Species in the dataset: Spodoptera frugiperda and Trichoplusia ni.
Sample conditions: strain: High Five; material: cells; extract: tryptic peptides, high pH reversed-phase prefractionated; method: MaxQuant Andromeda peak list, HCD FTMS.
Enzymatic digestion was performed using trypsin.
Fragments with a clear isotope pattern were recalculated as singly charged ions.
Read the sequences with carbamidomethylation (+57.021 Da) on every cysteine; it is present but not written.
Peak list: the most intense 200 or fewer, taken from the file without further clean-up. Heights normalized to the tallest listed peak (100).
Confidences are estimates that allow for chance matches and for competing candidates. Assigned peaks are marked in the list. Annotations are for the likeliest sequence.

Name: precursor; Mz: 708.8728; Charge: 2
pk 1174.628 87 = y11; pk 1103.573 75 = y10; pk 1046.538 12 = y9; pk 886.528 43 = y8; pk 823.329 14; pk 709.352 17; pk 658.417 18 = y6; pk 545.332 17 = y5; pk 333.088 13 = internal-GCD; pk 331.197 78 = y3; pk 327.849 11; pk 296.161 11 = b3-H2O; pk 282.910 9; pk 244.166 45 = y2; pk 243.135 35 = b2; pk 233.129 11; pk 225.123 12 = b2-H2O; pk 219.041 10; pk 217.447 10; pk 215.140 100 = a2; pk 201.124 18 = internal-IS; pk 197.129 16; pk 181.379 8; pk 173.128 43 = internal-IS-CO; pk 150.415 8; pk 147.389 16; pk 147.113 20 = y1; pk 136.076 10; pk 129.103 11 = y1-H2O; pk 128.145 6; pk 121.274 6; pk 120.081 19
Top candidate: ELAGCDLLTISPK
Estimated confidence: 99%
Not ruled out: -
Mods: only the fixed ones
Calculated monoisotopic mass: 1415.7330 Da
Mass error: -1.4 ppm
Intensity explained: 79%
Backbone bonds with an ion: 9 of 12
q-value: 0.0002
Residues the ladder does not order: E1-L2, D6-L7, T9-I10